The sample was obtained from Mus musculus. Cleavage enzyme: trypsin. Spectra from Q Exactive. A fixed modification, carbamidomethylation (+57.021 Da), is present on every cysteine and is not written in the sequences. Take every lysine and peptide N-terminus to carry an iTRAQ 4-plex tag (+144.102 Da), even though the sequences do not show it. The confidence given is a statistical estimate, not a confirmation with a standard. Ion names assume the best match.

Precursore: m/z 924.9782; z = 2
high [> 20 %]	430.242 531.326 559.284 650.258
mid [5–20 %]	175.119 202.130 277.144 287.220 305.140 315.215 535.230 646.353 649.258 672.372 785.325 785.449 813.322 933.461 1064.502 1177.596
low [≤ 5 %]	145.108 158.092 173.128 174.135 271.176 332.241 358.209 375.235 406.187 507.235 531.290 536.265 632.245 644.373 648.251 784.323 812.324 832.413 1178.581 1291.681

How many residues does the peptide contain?
It contains 16 residues.

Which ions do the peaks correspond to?
145.108: cleaved tag, 158.092: y1-NH3, 174.135: a1, 175.119: y1, 202.130: b1, 271.176: y2-NH3, 287.220: a2, 315.215: b2, 358.209: y3-NH3, 375.235: y3, 430.242: b3, 531.290: a4, 531.326: y5, 559.284: b4, 644.373: a5, 646.353: y6, 672.372: b5, 785.449: b6, 832.413: y8, 933.461: y9, 1064.502: y10, 1177.596: y11

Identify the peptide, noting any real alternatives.
GIDELLMTADDGVSLR [99%]

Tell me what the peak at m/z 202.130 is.
The identity of the m/z 202.130 peak is b1: the first residue (G), charge 1+.